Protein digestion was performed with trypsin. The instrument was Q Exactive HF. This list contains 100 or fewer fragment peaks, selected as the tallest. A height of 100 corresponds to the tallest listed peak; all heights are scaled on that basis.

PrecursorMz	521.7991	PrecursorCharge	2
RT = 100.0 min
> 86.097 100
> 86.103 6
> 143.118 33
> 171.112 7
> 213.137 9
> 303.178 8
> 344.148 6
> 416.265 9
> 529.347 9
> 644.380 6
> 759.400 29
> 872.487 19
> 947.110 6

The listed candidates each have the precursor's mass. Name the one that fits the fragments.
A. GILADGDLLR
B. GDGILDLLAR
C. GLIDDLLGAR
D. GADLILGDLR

The answer is C, GLIDDLLGAR. Compare the matched b and y ions: 3 for A, 0 for B, 7 for C and 0 for D.

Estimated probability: 99%
Assignments:
m/z 86.097: imm L/I
m/z 143.118: a(2)
m/z 171.112: b(2)
m/z 303.178: y(3)
m/z 344.148: int(IDD)
m/z 416.265: y(4)
m/z 529.347: y(5)
m/z 644.380: y(6)
m/z 759.400: y(7)
m/z 872.487: y(8)